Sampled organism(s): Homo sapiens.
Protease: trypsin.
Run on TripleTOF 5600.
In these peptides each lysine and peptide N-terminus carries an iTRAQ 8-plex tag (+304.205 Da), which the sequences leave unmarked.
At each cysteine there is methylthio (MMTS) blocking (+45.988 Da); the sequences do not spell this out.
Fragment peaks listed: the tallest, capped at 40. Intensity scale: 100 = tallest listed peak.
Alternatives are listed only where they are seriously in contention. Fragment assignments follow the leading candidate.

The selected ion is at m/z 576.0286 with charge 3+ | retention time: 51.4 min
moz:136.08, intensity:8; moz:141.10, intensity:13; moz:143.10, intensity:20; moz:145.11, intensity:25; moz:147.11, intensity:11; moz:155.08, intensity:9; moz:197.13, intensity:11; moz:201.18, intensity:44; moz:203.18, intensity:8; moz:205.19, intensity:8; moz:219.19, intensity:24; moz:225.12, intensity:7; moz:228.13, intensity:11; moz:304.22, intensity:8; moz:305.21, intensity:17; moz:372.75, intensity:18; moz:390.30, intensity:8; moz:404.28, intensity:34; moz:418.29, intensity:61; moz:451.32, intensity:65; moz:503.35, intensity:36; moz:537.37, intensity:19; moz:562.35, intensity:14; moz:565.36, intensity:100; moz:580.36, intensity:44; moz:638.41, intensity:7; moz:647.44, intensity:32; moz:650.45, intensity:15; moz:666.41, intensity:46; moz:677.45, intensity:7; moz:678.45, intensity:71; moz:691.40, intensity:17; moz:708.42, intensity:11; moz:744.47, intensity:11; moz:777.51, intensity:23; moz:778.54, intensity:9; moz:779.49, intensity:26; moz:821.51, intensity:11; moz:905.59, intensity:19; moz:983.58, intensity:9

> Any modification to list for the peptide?
Negative.

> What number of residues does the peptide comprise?
The peptide has 9 residues.

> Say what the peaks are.
| m/z | ion |
|---|---|
| 228.13 | int(VQ) |
| 305.21 | tag ion |
| 390.30 | a1 |
| 418.29 | b1 |
| 451.32 | y1 |
| 537.37 | a2 |
| 562.35 | y2-H2O |
| 565.36 | b2 |
| 580.36 | y2 |
| 650.45 | a3 |
| 678.45 | b3 |
| 691.40 | y3-NH3 |
| 708.42 | y3 |
| 777.51 | b4 |
| 821.51 | y4 |
| 905.59 | b5 |

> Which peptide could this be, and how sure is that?
LFLVQLQEK, 99%

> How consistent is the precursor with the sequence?
The error is -0.6 ppm, given a calculated m/z of 576.0289.

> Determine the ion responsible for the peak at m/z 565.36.
The signal at m/z 565.36 is annotated b2: the first 2 residues (LF), charge 1+.

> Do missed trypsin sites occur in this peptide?
None.

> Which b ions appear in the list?
b1, b2, b3, b4 and b5.